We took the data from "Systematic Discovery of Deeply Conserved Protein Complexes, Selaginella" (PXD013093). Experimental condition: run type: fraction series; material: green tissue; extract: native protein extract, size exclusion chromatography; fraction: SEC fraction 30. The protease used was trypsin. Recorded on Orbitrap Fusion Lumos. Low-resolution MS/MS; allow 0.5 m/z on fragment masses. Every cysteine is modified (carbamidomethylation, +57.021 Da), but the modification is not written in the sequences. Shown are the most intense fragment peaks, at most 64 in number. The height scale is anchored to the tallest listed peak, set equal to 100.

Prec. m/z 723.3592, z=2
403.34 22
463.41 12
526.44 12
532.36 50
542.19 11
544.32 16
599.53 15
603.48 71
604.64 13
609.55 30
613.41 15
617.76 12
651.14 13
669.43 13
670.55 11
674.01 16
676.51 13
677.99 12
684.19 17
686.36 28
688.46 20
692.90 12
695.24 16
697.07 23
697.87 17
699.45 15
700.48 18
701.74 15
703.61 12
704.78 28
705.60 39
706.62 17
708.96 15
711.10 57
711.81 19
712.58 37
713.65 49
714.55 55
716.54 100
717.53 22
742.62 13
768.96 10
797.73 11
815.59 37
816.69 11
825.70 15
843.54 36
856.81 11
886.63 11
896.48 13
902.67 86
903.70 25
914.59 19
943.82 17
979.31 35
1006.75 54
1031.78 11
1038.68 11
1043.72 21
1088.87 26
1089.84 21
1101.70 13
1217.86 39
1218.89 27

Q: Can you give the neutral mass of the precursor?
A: The neutral mass is 1444.704 Da, from (m/z − 1.00728) × 2.

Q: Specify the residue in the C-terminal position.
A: Arginine, i.e. R.

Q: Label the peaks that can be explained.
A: y6 (716.54) | y8 (902.67) | y5 (603.48) | parent-H2O 2+ (714.55) | y4 (532.36) | y11 (1217.86) | y7 (815.59) | b8 (843.54) | y11 2+ (609.55) | y11 13C (1218.89) | y8 13C (903.70) | y3 (403.34) | y6 13C (717.53) | b10 (1043.72) | b9 (914.59) | b5 (544.32) | y12 2+ (674.01) | b6-H2O (613.41) | y5 13C (604.64) | b5-H2O (526.44) | y7 13C (816.69) | y9 (1031.78) | a9 (886.63)

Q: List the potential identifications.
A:
1) VEEGESVLAEEVR 0.99

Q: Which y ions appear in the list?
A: y3, y4, y5, y6, y7, y8, y9, y11 and y12.

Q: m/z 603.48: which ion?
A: The annotation at m/z 603.48 is y5, which stands for the last 5 residues (AEEVR), charge 1+.

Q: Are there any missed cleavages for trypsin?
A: No.